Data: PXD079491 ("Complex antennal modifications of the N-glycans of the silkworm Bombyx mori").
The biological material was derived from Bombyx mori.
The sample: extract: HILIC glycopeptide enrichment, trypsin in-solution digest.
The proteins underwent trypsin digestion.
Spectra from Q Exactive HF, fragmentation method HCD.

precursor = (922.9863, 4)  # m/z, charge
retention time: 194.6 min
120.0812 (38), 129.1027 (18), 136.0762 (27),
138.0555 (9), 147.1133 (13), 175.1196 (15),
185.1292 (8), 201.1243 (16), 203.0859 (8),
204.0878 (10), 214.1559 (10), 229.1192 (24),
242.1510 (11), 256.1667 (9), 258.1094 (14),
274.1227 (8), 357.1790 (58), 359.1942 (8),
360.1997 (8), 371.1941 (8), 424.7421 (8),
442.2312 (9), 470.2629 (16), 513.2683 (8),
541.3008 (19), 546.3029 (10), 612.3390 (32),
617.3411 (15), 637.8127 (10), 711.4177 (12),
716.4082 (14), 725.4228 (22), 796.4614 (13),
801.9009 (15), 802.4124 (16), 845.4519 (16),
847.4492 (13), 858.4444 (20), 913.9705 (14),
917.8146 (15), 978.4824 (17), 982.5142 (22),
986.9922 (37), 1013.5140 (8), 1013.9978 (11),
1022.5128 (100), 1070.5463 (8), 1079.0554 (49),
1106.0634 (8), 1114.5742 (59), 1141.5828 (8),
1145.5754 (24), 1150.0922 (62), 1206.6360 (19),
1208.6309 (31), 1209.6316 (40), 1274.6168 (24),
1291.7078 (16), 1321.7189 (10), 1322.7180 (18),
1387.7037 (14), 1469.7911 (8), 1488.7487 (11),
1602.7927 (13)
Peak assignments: y1 +K (147.1133), y3 +PD (359.1942), y19^2 (986.9922), y21^2 +AI (1079.0554), y22^2 +A (1114.5742), b6 (612.3390), b7 +V (711.4177), b8^2 +H (424.7421), b18^2 (802.4124), y1-H2O (129.1027), y4-H2O (442.2312), y19-NH3^2 (978.4824), y21-NH3^2 (1070.5463), y22-NH3^2 (1106.0634), int. AAI (256.1667), imm F (120.0812)
Top candidate: RGDAVLVHAGSGGVGQAAIAIALHAGC[Carbamidomethyl]DVFTTVGTPDK (60%); alternatively anything else (40%)
Precursor neutral mass: 3687.916 Da